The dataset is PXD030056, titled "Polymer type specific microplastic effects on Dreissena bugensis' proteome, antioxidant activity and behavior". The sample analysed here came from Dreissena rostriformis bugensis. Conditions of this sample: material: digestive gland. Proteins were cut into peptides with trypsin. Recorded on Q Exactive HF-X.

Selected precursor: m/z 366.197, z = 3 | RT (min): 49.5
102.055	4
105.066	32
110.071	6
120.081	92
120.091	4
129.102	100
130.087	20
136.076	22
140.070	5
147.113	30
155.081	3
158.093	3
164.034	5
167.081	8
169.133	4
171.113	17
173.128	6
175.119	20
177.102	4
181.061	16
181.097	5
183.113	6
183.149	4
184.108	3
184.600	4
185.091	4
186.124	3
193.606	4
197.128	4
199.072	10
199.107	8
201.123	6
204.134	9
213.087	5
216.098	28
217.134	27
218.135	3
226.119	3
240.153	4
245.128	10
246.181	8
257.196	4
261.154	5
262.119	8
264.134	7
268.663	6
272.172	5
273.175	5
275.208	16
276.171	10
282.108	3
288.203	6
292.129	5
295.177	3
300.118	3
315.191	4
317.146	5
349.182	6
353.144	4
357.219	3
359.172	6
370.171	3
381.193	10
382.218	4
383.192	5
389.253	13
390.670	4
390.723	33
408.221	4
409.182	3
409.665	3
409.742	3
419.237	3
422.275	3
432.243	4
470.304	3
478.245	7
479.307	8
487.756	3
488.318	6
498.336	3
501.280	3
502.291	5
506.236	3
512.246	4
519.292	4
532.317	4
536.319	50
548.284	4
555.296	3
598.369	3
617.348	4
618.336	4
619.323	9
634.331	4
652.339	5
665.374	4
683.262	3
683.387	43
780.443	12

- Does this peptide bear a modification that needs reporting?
  Negative.

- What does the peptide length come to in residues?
  Residues: 10.

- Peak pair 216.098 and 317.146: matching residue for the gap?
  The gap equals 101.048 and corresponds to threonine (T), which has a residue mass of 101.048.

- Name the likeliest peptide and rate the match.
  SQTPFGGFKK
Reliability: high, 99%
Close rivals: none close

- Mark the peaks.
  120.081 imm. F
129.102 y1-H2O
130.087 y1-NH3
147.113 y1
199.072 b2-NH3
216.098 b2
240.153 y4^2+
257.196 y2-H2O
262.119 int(FGG)
268.663 y5^2+
275.208 y2
300.118 b3-NH3
317.146 b3
359.172 int(PFGG)
390.723 y7^2+
422.275 y3
432.243 y8-H2O^2+
506.236 int(PFGGF)
519.292 y5-NH3
536.319 y5
634.331 int(PFGGFK)
683.387 y6
780.443 y7

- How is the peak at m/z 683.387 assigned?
  The peak at m/z 683.387 comes from y6, that is, the last 6 residues (FGGFKK), charge 1+.